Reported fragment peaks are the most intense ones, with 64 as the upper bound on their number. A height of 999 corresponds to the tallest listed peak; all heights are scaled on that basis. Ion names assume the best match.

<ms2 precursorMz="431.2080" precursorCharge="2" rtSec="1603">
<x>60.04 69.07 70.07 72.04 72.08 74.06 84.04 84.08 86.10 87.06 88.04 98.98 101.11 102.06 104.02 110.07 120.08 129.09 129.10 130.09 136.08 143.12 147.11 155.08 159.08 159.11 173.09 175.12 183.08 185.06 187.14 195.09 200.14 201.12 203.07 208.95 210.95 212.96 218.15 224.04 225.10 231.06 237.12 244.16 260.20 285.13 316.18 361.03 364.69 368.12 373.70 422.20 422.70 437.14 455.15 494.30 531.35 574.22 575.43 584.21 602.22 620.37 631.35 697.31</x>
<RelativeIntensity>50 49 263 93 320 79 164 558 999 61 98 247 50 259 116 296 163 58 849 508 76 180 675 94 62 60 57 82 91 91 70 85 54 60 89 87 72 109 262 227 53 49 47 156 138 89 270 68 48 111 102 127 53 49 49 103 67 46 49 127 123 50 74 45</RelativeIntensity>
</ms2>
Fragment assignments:
86.10 imm(L/I)
129.10 y1-18
147.11 y1
84.08 imm(K-17)
130.09 y1-17
110.07 imm(H)
316.18 y5^2+
120.08 imm(F)
260.20 y2
584.21 b5-18
422.20 p-18^2+
602.22 b5
368.12 b3
494.30 y4
373.70 y6^2+
88.04 a1
203.07 a2
631.35 y5
225.10 internal-HS
422.70 p-17^2+
60.04 imm(S)
101.11 imm(K)
455.15 b4
231.06 b2
437.14 b4-18
364.69 y6-18^2+
574.22 a5
Putative peptide: DDHSFLK
Confidence: firm
Other candidates: none close
Precursor mass error: -1.6 ppm | Share of listed intensity explained: 59% | Backbone bonds with an ion: 6 of 6 | Observed mass: 860.401 Da | Residues whose order the peaks leave open: none

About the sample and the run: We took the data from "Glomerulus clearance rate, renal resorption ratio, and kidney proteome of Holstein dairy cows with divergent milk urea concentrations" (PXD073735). Sampled organism(s): Bos taurus. The sample: strain: German Holstein; material: kidney cortex and medulla; medium: total mixed ration, 15% crude protein. Cleaved with trypsin. Instrument for these spectra: Q Exactive HF.